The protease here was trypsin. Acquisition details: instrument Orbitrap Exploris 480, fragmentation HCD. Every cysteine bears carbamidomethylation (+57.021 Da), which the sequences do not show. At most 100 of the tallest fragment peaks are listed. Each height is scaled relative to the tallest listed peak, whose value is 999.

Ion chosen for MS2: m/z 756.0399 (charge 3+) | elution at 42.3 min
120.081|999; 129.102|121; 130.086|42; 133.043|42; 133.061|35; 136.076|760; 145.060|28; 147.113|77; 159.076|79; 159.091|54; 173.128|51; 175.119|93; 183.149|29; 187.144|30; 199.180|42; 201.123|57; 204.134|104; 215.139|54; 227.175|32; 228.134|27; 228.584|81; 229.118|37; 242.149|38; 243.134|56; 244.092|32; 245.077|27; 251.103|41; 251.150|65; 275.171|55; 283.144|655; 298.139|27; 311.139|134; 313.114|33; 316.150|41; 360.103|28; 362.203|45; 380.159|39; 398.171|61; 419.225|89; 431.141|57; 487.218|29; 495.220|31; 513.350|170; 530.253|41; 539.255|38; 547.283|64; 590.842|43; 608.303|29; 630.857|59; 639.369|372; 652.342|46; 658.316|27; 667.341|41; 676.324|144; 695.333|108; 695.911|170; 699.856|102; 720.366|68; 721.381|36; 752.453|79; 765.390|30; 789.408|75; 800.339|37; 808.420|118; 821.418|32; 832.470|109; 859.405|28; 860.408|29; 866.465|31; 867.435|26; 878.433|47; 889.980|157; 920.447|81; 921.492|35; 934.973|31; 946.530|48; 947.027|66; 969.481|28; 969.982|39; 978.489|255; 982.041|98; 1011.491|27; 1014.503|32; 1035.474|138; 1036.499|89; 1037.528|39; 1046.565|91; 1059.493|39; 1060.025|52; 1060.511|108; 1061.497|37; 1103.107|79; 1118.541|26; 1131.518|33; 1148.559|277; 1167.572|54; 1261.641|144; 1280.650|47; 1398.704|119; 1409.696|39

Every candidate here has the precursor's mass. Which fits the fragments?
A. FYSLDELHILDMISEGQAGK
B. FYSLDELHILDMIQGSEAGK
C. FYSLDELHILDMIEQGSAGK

C: FYSLDELHILDMIEQGSAGK. Match counts for b and y ions: 19 for A, 19 for B and 22 for C.

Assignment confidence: 99%
Peak annotations: {"y1 +K": 147.113, "y2 +G": 204.134, "y3 +A": 275.171, "y4 +S": 362.203, "y5 +G": 419.225, "y6 +Q": 547.283, "y7 +E": 676.324, "y8 +I": 789.408, "y9 +M": 920.447, "y10 +D": 1035.474, "y11 +L": 1148.559, "y12 +I": 1261.641, "y13 +H": 1398.704, "y13^2": 699.856, "y16^2 +DEL": 878.433, "y17^2 +L": 934.973, "y18^2 +S": 978.489, "y19^2 +Y": 1060.025, "b2 +FY": 311.139, "b3 +S": 398.171, "b9": 1118.541, "b19^2": 1060.511, "y1-H2O": 129.102, "y1-NH3": 130.086, "y6-NH3": 530.253, "y7-H2O": 658.316, "y18-H2O^2": 969.481, "y18-NH3^2": 969.982, "b3-H2O": 380.159, "a2": 283.144, "int GS": 145.060, "int SA": 159.076, "int SL-CO": 173.128, "int IL-CO": 199.180, "int SL": 201.123, "int EL-CO": 215.139, "int IL": 227.175, "int LD": 229.118, "int EL": 243.134, "int DE": 245.077, "int YS": 251.103, "int LH": 251.150, "int SLD-H2O": 298.139, "int SLD": 316.150, "int DELH": 495.220, "F immonium": 120.081, "Y immonium": 136.076}